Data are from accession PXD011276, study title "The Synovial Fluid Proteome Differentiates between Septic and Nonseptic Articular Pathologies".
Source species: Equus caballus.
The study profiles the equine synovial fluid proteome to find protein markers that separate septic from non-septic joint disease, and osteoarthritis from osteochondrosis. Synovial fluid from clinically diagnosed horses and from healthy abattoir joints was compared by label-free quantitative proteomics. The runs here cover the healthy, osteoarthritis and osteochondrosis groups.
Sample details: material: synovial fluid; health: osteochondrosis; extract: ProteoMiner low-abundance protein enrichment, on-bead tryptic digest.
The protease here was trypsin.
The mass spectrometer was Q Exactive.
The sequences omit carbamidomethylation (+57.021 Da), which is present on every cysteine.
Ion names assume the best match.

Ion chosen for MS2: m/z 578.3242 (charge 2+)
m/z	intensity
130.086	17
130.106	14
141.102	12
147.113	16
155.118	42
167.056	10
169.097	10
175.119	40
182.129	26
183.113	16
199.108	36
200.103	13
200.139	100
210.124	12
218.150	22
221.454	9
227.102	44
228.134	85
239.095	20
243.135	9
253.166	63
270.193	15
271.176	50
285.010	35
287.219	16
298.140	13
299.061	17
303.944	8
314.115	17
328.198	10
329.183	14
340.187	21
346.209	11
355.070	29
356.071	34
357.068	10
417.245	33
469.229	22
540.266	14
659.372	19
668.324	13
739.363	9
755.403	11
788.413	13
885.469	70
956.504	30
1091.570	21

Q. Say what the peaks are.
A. y1-NH3 (130.086) | AP-CO internal (141.102) | y1 (147.113) | AP internal (169.097) | b2-H2O (182.129) | b2-NH3 (183.113) | PE-CO internal (199.108) | AQ internal (200.103) | b2 (200.139) | y2 (218.150) | PE internal (227.102) | EL internal (243.135) | b3-H2O (253.166) | b3 (271.176) | APE internal (298.140) | y3-H2O (328.198) | y3-NH3 (329.183) | PEL internal (340.187) | y3 (346.209) | y4 (417.245) | PELQ[+0.9840] internal (469.229) | PELQ[+0.9840]A internal (540.266) | y6 (659.372) | PELQ[+0.9840]AQ internal (668.324) | y7 (788.413) | y8 (885.469) | y9 (956.504)

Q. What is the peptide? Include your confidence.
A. AKAPELQ[+0.9840]AQAK
Estimated probability: 0.95

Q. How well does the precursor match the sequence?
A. From the calculated m/z, 578.3220, an error of +3.7 ppm follows.